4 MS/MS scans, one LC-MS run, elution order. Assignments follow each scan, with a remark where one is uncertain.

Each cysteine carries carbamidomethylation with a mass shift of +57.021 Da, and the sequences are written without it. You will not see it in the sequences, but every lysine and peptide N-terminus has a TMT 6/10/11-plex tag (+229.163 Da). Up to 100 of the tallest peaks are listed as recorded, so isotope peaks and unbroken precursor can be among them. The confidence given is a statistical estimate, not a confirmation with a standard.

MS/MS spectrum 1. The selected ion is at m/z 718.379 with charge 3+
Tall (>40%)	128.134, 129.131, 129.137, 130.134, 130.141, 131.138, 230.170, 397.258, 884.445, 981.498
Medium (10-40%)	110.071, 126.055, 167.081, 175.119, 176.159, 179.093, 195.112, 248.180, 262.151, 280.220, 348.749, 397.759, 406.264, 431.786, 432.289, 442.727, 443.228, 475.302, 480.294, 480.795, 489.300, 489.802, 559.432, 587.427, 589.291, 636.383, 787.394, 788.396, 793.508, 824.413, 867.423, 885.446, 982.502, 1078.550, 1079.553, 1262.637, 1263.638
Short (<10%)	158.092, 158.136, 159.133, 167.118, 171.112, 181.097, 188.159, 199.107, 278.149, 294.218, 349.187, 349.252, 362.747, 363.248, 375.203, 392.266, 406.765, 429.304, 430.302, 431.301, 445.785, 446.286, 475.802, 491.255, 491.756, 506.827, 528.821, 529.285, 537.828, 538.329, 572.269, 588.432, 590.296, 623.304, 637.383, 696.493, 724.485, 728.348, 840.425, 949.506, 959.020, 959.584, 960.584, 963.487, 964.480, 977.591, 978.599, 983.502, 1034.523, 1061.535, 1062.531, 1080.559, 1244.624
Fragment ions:
175.119 y1 +R
262.151 y2 +S
589.291 y5 +PTE
787.394 y7 +PT
884.445 y8 +P
442.727 y8++
981.498 y9 +P
491.255 y9++
1078.550 y10 +P
1262.637 y12 +PS
587.427 b1 +K
294.218 b1++
724.485 b2 +H
362.747 b2++
158.092 y1-NH3
572.269 y5-NH3
867.423 y8-NH3
963.487 y9-H2O
964.480 y9-NH3
1244.624 y12-H2O
623.304 y12-NH3++
793.508 b3-H3PO4
397.258 b3-H3PO4++
445.785 b4-H3PO4++
977.591 b5-H3PO4
489.300 b5-H3PO4++
529.285 b5-H2O++
537.828 b6-H3PO4++
559.432 a1
696.493 a2
167.118 internal PP-CO
171.112 internal PT-CO
181.097 internal PT-H2O
195.112 internal PP
199.107 internal PT
110.071 imm H
230.170 intact tag
128.134 reporter
129.131 reporter
129.137 reporter
130.134 reporter
130.141 reporter
131.138 reporter
363.248 b2++ isotope
397.759 b3-H3PO4++ isotope
443.228 y8++ isotope
446.286 b4-H3PO4++ isotope
489.802 b5-H3PO4++ isotope
491.756 y9++ isotope
538.329 b6-H3PO4++ isotope
588.432 b1 isotope
590.296 y5 isotope
788.396 y7 isotope
885.446 y8 isotope
978.599 b5-H3PO4 isotope
982.502 y9 isotope
983.502 y9 2nd isotope
1079.553 y10 isotope
1080.559 y10 2nd isotope
1263.638 y12 isotope
Peptide: KHS[Phospho]PSPPPPTPTESR
Assignment confidence: 90%
Next best: KHSPS[Phospho]PPPPTPTESR (10%)
The site of the modification is ambiguous.
Share of listed intensity explained: 76%; Source protein: SWI/SNF complex subunit SMARCC1 (SMARCC1, Q92922); Measured neutral mass: 2152.115 Da

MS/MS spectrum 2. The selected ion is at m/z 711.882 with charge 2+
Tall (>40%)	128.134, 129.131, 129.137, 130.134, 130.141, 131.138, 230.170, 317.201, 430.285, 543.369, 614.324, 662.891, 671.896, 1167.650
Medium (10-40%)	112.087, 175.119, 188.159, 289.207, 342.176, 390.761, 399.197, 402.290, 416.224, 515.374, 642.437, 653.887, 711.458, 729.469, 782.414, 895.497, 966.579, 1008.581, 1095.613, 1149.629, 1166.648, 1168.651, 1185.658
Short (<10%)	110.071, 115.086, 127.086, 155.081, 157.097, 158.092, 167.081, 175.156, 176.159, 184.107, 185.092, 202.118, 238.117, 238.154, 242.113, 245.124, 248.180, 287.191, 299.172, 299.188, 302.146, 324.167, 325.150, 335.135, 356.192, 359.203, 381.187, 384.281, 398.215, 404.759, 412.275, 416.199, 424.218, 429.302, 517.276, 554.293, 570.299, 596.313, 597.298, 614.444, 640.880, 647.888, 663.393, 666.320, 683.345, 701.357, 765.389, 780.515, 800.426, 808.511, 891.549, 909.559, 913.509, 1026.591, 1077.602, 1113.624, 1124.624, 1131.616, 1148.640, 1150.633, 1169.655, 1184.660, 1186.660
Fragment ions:
175.119 y1 +R
359.203 y3 +PS
416.224 y4 +G
517.276 y5 +T
614.324 y6 +P
317.201 b1 +S
430.285 b2 +I
543.369 b3 +L
642.437 b4 +V
158.092 y1-NH3
245.124 y2-NH3
342.176 y3-NH3
398.215 y4-H2O
399.197 y4-NH3
596.313 y6-H2O
597.298 y6-NH3
683.345 y7-H3PO4
782.414 y8-H3PO4
895.497 y9-H3PO4
1008.581 y10-H3PO4
412.275 b2-H2O
808.511 b6-H3PO4
909.559 b7-H3PO4
966.579 b8-H3PO4
289.207 a1
402.290 a2
515.374 a3
614.444 a4
662.891 prec-H3PO4++
127.086 internal GP-CO
155.081 internal GP
157.097 internal PS-CO
167.081 internal PS-H2O
185.092 internal PS
242.113 internal GPS
112.087 imm R-NH3
230.170 intact tag
128.134 reporter
129.131 reporter
129.137 reporter
130.134 reporter
130.141 reporter
131.138 reporter
663.393 prec-H3PO4++ isotope
Peptide: SILVS[Phospho]PTGPSR
Assignment confidence: 99%
Next best: none found
Share of listed intensity explained: 71%; Source protein: Ribosomal RNA processing protein 1 homolog B (RRP1B, Q14684); Measured neutral mass: 1421.749 Da

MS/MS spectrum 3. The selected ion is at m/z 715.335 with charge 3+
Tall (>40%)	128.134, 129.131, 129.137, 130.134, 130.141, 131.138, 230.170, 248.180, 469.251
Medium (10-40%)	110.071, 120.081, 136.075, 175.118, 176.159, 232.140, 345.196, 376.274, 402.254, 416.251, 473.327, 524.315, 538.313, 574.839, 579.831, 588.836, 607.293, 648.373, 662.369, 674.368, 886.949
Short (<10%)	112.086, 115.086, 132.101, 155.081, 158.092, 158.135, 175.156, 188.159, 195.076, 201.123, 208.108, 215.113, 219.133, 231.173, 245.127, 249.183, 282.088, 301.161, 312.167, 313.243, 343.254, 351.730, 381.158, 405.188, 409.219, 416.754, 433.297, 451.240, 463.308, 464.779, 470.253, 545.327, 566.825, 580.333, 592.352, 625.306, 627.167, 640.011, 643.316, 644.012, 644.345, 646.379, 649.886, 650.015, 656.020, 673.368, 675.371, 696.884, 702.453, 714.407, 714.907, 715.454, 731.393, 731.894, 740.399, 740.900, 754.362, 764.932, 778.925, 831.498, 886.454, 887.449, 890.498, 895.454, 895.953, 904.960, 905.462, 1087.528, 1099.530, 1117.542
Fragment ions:
175.118 y1 +R
232.140 y2 +G
345.196 b1 +D
702.453 b2 +K
351.730 b2++
831.498 b3 +E
416.251 b3++
464.779 b4++ +P
538.313 b5++ +F
588.836 b6++ +T
662.369 b7++ +F
158.092 y1-NH3
215.113 y2-NH3
301.161 y3-H3PO4
469.251 y5-H3PO4
579.831 b6-H2O++
696.884 b8-H2O++
740.399 b9-H3PO4++
112.086 imm R-NH3
120.081 imm F
230.170 intact tag
128.134 reporter
129.131 reporter
129.137 reporter
130.134 reporter
130.141 reporter
131.138 reporter
231.173 intact tag isotope
416.754 b3++ isotope
470.253 y5-H3PO4 isotope
580.333 b6-H2O++ isotope
740.900 b9-H3PO4++ isotope
Peptide: DKEPFTFSS[Phospho]PAS[Phospho]GR
Assignment confidence: 50%
Next best: DKEPFT[Phospho]FSSPAS[Phospho]GR (30%); DKEPFTFS[Phospho]SPAS[Phospho]GR (20%)
The site of the modification is ambiguous.
Source protein: Transcription initiation factor TFIID subunit 2 (TAF2, Q6P1X5); Measured neutral mass: 2142.983 Da

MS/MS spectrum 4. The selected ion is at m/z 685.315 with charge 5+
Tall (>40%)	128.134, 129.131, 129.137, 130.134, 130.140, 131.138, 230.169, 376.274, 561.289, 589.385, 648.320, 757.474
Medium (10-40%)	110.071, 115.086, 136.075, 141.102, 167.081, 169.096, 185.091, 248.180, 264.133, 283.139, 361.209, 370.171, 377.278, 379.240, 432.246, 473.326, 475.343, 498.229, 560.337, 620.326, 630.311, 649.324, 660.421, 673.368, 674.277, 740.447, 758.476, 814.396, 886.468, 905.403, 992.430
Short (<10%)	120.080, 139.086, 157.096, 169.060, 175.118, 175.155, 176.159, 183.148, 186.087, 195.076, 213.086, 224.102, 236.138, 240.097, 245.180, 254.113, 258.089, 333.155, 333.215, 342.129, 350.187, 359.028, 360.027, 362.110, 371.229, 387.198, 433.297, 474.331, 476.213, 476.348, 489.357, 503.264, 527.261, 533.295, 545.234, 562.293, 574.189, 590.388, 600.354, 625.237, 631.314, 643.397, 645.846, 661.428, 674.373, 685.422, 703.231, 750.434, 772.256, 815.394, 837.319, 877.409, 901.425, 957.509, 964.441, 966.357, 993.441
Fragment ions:
376.274 y1 +K
475.343 y2 +V
589.385 y3 +N
660.421 y4 +A
757.474 y5 +P
379.240 y5++
361.209 b1 +M
432.246 b2 +A
561.289 b3 +E
648.320 b4 +S
905.403 b6 +PC
992.430 b7 +S
643.397 y4-NH3
740.447 y5-NH3
630.311 b4-H2O
333.215 a1
533.295 a3
620.326 a4
877.409 a6
964.441 a7
141.102 internal PA-CO
157.096 internal SP-CO
167.081 internal SP-H2O
169.096 internal PA
185.091 internal SP
186.087 internal GQ
213.086 internal PD
258.089 internal PC
283.139 internal PAN
342.129 internal PDE
362.110 internal PPS[Phospho]
370.171 internal PSGQ
498.229 internal PSGQQ
574.189 internal PPS[Phospho]PD
703.231 internal PPS[Phospho]PDE
230.169 intact tag
128.134 reporter
129.131 reporter
129.137 reporter
130.134 reporter
130.140 reporter
131.138 reporter
377.278 y1 isotope
476.348 y2 isotope
562.293 b3 isotope
590.388 y3 isotope
631.314 b4-H2O isotope
649.324 b4 isotope
661.428 y4 isotope
758.476 y5 isotope
993.441 b7 isotope
Peptide: MAESPCSPSGQQPPS[Phospho]PPS[Phospho]PDELPANVK
Assignment confidence: 50%
Next best: MAESPCSPS[Phospho]GQQPPS[Phospho]PPSPDELPANVK (25%); MAESPCSPS[Phospho]GQQPPSPPS[Phospho]PDELPANVK (10%)
The site of the modification is ambiguous.
Measured neutral mass: 3421.539 Da

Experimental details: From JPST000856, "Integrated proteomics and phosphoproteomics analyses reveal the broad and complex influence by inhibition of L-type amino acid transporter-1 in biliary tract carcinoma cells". The sample material stems from Homo sapiens. Recorded for this sample: strain: KKU-213; material: biliary tract cancer cells; extract: IMAC phosphopeptide enrichment. The digestion used trypsin. The experiment used Q Exactive as its mass spectrometer.